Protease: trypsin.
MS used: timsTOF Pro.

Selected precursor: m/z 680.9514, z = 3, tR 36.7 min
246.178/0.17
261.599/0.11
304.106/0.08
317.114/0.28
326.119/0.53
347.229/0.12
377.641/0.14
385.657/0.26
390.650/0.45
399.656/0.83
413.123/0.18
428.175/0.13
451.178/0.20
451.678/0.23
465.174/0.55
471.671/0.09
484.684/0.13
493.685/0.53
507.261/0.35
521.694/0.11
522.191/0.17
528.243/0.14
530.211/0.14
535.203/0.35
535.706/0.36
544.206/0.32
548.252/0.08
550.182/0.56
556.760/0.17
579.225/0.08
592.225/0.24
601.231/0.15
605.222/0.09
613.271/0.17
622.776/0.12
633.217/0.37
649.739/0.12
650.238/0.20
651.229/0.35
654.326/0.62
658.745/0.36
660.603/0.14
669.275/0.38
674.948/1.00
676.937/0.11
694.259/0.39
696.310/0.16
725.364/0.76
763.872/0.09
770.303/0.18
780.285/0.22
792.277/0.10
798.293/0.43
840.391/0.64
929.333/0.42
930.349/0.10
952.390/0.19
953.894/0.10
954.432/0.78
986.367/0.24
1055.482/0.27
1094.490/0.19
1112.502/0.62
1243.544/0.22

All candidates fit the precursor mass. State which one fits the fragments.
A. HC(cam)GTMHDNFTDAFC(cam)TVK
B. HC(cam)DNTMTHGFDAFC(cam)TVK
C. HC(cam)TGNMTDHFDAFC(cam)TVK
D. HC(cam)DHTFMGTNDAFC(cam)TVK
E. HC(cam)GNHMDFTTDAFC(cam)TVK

Option D: HC(cam)DHTFMGTNDAFC(cam)TVK. Matches (b and y ions) = 10 for A, 11 for B, 10 for C, 27 for D and 10 for E.

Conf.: 0.99
Peak assignments:
y_2: 246.178
y_3: 347.229
y_4: 507.261
y_5: 654.326
y_6: 725.364
y_7: 840.391
y_8: 954.432
y_9: 1055.482
y_9++: 528.243
y_10: 1112.502
y_10++: 556.760
y_11: 1243.544
y_16++: 952.390
b_3: 413.123
b_4: 550.182
b_5: 651.229
b_5++: 326.119
b_6: 798.293
b_6++: 399.656
b_7: 929.333
b_7++: 465.174
b_8: 986.367
b_8++: 493.685
b_9++: 544.206
b_10++: 601.231
b_11++: 658.745
b_12++: 694.259
y_10-H2O: 1094.490
y_11-H2O++: 613.271
b_5-H2O: 633.217
b_5-H2O++: 317.114
b_6-H2O: 780.285
b_6-H2O++: 390.650
b_8-H2O++: 484.684
b_9-H2O++: 535.203
b_10-H2O++: 592.225
b_11-H2O++: 649.739
a_4: 522.191
a_6: 770.303
parent-H2O+++: 674.948
b_9-H2O++ 13C: 535.706